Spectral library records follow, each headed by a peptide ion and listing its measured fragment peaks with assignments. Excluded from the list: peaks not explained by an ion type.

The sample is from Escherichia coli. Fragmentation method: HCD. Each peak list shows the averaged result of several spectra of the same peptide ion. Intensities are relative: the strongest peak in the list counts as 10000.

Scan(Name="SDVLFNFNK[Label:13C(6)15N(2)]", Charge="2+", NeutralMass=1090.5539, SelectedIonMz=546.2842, mz=np.array([120.081, 137.116, 155.127, 175.071, 185.164, 203.066, 213.159, 233.164, 252.143, 261.159, 269.169, 274.139, 302.134, 375.202, 399.210, 409.187, 416.237, 513.253, 530.280, 677.348, 790.431]), h=np.array([10000, 5522, 1881, 3540, 1875, 5601, 859, 1881, 1753, 1481, 4185, 626, 2019, 1333, 826, 728, 2289, 757, 1499, 1610, 753]), annotation=["immonium F", "y1-H2O", "y1", "a2", "int VL-CO", "b2", "int VL", "int LF-CO", "y2-NH3", "int LF", "y2", "a3", "b3", "int LFN", "y3-NH3", "int FNF", "y3", "y4-NH3", "y4", "y5", "y6"])
Estimated confidence: high, 99%